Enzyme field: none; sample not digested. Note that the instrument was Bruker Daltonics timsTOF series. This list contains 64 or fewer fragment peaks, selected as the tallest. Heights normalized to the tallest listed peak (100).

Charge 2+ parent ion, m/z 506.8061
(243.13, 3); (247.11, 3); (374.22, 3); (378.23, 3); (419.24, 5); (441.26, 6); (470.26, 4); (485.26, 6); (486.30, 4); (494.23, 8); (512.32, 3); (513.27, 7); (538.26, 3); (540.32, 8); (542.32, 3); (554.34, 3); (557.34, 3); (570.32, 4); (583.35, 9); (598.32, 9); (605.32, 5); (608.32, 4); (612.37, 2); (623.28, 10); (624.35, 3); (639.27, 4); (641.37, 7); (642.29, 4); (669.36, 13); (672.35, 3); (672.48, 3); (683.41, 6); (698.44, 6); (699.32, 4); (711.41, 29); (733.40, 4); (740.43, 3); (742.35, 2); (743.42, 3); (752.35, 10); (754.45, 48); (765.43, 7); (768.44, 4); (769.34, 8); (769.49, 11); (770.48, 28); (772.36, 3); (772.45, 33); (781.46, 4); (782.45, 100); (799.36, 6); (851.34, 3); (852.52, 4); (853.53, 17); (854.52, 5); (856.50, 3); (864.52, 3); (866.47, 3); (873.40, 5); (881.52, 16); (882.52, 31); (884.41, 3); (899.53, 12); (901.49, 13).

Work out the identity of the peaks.
770.48,y7
899.53,y8
243.13,b2
470.26,b4
583.35,b5
711.41,b6
782.45,b7
881.52,b8
441.26,b8(2+)
765.43,b7-17
683.41,a6
754.45,a7
853.53,a8
854.52,a8+i

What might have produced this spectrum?
LEARLQAVL - 99%

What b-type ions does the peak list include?
b2, b4, b5, b6, b7 and b8.

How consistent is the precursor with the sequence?
The calculated value is m/z 506.8111, and the resulting error is -9.9 ppm.

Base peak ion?
The peak at m/z 782.45 belongs to b7, i.e. the first 7 residues (LEARLQA), charge 1+.